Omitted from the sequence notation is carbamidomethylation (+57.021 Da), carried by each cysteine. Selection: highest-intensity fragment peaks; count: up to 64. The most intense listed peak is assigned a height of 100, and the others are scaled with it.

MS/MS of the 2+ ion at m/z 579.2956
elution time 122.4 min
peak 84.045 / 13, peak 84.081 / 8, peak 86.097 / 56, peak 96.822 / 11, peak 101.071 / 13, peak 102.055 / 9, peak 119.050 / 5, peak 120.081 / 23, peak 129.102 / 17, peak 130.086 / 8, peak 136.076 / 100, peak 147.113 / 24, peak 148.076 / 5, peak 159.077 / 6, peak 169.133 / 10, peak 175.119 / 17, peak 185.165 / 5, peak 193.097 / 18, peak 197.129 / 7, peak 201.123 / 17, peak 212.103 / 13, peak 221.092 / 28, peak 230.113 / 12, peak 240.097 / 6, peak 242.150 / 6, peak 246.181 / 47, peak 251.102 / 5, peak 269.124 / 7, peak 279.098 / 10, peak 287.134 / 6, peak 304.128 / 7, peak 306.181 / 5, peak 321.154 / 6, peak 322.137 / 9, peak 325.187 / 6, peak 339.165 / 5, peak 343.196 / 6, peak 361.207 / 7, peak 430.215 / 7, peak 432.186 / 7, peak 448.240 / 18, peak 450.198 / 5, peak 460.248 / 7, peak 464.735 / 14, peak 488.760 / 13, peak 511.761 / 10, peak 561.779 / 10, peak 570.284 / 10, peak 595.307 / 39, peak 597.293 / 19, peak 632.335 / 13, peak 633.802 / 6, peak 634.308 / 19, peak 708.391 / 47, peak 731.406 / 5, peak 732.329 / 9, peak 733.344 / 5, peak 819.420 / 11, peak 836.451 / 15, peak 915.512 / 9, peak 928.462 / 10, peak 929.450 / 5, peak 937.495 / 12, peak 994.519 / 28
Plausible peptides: {"YGTQLFSDVK": "confident"}
Calculated mass: 1156.5764 Da | Explained intensity: 71% | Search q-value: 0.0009 | Specificity: one end was not made by the enzyme | Order not shown by the fragments: none
Ions assigned:
84.045 → Q-NH3 immonium
84.081 → K-NH3 immonium
86.097 → L/I immonium
101.071 → Q immonium
120.081 → F immonium
129.102 → y1-H2O
130.086 → y1-NH3
136.076 → Y immonium
147.113 → y1
159.077 → GT internal
193.097 → a2
212.103 → TQ-H2O internal
221.092 → b2
230.113 → TQ internal
242.150 → QL internal
246.181 → y2
269.124 → GTQ-H2O internal
287.134 → GTQ internal
304.128 → b3-H2O
322.137 → b3
343.196 → y3-H2O
361.207 → y3
432.186 → b4-H2O
448.240 → y4
450.198 → b4
460.248 → y8-H2O++
488.760 → y9-H2O++
570.284 → p-H2O++
595.307 → y5
708.391 → y6
819.420 → y7-NH3
836.451 → y7
937.495 → y8
994.519 → y9

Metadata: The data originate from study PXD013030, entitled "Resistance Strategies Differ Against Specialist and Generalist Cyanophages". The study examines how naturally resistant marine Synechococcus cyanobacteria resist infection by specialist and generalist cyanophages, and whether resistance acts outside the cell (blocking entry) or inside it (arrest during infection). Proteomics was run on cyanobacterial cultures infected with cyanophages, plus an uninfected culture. Sample details: organism: Synechococcus; treatment: cyanophage infection. Protease for the digest: trypsin. Setup: Q Exactive, HCD.